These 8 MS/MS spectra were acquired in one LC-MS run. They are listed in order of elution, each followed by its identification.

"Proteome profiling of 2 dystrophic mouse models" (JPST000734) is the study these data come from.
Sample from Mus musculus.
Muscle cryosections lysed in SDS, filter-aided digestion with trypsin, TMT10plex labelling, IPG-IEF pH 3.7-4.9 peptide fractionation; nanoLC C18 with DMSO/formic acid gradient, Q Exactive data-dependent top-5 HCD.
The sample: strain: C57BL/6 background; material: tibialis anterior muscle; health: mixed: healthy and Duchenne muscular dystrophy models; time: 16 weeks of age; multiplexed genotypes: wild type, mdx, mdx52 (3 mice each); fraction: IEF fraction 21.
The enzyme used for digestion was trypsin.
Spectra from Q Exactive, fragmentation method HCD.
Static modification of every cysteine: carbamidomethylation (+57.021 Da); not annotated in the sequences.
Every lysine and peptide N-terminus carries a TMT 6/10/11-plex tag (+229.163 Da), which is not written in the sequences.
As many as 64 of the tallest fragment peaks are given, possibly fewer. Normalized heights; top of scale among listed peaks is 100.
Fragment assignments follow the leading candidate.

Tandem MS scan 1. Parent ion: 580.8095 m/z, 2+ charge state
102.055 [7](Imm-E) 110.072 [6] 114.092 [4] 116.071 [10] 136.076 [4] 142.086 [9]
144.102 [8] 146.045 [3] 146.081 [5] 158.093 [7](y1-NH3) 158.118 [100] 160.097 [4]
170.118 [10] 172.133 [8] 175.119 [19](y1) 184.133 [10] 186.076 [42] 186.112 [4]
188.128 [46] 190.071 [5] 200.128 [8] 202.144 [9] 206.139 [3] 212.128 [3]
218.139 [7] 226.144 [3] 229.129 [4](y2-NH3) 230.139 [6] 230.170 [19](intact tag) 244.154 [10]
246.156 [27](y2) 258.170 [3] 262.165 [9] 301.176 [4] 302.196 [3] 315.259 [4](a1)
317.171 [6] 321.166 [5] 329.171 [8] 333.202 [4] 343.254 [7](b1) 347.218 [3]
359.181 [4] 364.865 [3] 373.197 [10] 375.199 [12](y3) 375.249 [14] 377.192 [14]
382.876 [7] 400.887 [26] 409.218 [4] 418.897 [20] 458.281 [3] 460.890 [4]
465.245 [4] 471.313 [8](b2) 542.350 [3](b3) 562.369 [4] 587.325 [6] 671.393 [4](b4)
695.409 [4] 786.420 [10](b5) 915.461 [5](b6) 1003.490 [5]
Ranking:
#1 LQAEDEAR - 0.99
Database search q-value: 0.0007
Source protein: Synemin (Synm, Q70IV5)

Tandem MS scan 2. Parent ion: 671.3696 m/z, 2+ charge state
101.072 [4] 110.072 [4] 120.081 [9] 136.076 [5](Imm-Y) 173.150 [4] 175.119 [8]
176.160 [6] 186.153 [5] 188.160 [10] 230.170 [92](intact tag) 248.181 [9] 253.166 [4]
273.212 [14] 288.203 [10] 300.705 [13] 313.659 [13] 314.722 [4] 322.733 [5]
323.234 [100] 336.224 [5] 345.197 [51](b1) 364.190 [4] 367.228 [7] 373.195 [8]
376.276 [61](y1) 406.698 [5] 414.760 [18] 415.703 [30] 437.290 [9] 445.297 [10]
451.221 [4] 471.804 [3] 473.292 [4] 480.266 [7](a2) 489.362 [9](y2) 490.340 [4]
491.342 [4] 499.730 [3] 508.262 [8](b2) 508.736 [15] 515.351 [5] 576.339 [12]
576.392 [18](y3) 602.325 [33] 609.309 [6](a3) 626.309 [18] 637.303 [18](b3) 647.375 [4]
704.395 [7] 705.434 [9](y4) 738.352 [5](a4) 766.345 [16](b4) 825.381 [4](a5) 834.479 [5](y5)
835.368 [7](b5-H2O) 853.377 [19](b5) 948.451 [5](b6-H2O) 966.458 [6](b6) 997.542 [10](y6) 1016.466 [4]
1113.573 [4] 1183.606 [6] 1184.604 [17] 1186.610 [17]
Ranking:
#1 DYEESIK - 0.99
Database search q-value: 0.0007

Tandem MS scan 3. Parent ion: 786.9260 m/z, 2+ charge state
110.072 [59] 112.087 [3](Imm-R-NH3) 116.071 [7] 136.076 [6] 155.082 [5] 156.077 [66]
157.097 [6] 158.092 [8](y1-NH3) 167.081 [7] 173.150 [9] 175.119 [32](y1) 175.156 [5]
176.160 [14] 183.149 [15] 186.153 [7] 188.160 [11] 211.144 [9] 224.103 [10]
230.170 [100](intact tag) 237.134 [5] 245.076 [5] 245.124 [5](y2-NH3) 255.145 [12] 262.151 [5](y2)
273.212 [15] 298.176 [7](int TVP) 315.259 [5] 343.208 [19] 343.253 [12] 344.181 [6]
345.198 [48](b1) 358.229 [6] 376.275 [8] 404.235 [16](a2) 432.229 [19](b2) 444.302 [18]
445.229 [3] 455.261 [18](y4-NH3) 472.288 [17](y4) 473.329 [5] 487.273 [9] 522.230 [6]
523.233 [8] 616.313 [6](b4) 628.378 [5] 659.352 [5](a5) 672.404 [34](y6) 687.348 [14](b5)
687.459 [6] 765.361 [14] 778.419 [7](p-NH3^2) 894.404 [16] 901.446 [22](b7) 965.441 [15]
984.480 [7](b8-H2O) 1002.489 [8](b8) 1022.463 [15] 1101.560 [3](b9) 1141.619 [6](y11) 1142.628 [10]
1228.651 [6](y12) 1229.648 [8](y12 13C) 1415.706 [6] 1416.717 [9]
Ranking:
#1 DSPSAVDTVPLSR - 0.99
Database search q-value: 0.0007
Source protein: GDP-D-glucose phosphorylase 1 (Gdpgp1, Q3TLS3)

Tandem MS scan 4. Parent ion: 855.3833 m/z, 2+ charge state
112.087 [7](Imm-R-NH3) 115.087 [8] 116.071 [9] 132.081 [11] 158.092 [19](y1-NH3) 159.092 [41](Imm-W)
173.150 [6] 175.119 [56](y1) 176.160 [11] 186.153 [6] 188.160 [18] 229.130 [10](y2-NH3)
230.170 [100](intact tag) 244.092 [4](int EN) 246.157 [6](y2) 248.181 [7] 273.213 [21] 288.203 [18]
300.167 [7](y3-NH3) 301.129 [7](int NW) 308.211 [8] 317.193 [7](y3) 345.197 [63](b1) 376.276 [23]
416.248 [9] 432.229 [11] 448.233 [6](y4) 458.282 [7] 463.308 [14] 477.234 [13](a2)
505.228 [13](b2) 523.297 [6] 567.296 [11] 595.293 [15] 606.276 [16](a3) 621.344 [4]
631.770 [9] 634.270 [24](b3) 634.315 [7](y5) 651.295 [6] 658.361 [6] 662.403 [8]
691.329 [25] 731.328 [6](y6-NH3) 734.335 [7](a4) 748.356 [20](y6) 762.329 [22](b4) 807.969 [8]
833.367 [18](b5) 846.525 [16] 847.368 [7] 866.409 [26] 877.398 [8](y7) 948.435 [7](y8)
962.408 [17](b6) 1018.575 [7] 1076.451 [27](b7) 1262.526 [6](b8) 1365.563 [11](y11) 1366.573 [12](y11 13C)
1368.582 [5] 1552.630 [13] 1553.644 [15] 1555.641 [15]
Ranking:
#1 DCEQAENWMAAR - 0.99
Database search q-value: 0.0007
Source protein: Spectrin alpha chain, non-erythrocytic 1 (Sptan1, P16546)

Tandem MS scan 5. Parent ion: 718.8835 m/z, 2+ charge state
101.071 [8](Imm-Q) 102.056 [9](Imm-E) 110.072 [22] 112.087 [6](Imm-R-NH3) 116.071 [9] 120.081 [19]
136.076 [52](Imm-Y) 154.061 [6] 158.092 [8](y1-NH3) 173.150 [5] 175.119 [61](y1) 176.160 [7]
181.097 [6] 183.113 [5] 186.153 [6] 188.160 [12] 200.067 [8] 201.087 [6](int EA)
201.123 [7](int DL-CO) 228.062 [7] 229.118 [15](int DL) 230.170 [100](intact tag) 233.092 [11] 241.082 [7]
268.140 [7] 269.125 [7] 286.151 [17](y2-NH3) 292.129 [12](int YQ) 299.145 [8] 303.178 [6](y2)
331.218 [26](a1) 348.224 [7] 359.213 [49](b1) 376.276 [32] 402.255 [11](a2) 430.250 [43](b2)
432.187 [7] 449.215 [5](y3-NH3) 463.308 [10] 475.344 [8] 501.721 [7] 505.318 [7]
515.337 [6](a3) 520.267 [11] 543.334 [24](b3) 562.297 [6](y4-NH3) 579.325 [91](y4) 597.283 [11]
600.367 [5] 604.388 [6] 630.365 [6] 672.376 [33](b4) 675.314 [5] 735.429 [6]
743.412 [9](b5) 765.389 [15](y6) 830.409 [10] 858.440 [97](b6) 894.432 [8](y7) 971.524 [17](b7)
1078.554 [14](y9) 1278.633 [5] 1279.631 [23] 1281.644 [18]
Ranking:
#1 EALEADLYQR - 0.99
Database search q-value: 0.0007
Source protein: DNA repair protein XRCC4 (Xrcc4, Q924T3)

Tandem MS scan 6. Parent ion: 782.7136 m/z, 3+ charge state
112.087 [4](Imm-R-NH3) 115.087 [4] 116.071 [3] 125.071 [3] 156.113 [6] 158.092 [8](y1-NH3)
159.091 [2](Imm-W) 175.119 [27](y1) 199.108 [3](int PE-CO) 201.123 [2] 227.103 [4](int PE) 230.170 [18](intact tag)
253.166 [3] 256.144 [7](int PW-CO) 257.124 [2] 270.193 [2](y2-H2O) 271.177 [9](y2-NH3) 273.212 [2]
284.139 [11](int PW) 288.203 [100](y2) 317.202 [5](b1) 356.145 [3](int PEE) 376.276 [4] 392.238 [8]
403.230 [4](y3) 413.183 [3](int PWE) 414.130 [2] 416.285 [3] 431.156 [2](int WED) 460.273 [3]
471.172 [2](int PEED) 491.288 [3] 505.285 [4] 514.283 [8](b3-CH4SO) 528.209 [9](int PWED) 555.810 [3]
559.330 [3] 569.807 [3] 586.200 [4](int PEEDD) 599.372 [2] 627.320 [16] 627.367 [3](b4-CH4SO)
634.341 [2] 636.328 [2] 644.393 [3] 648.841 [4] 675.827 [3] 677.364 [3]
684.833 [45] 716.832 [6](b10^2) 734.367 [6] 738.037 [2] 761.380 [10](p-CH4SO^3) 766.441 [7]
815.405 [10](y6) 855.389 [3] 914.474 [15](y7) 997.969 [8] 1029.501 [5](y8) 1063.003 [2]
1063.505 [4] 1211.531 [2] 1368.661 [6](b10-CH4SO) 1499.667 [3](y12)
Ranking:
#1 SM(+15.99)NLRPEEDDVPWEDLR - 0.99
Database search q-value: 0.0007
Source protein: N-alpha-acetyltransferase 25, NatB auxiliary subunit (Naa25, Q8BWZ3)

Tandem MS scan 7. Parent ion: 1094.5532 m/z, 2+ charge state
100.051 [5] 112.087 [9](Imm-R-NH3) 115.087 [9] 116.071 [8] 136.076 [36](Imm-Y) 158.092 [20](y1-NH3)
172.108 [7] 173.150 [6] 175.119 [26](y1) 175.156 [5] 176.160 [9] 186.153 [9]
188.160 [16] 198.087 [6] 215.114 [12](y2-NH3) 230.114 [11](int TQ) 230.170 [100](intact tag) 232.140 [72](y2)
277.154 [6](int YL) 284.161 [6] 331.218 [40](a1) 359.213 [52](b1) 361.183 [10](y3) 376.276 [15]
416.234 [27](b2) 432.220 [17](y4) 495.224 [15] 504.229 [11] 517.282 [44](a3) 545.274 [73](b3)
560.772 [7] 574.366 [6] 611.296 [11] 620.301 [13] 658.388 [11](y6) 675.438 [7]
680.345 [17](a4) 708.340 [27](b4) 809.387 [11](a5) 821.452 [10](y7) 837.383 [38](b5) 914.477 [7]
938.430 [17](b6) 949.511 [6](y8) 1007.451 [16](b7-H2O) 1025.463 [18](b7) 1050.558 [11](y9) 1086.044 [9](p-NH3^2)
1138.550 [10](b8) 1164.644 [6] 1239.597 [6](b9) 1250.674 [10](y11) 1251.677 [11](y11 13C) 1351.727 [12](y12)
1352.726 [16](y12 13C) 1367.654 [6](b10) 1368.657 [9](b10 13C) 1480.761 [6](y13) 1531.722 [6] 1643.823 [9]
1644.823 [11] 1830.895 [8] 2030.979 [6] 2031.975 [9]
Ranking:
#1 EGEYETSLTQYLLAEGR - 0.99
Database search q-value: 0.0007
Source protein: Isoform 3 of Titin (Ttn, A2ASS6-3)

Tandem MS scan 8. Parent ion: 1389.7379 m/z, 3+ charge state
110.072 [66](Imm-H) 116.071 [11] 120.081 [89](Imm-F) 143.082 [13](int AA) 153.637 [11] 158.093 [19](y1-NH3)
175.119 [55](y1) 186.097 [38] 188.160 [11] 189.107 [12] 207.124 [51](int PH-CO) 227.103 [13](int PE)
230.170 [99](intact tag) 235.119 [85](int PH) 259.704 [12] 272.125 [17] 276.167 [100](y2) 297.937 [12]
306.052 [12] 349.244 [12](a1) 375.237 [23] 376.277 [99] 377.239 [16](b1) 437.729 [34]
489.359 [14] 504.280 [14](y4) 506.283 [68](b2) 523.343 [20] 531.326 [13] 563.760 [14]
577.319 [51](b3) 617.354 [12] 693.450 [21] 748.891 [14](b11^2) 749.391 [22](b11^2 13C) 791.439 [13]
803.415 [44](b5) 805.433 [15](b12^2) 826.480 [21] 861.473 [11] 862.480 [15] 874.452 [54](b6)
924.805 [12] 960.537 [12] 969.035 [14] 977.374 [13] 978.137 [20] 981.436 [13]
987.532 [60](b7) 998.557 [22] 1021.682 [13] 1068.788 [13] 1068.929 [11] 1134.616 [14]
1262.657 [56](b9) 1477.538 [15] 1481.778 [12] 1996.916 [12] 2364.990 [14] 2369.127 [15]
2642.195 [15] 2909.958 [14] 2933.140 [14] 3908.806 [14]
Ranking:
#1 FEAPEALFQPHLINVEGVGVAELLFNTIQAADIDTR - 0.90
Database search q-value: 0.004
Source protein: Actin-related protein 2 (Actr2, P61161)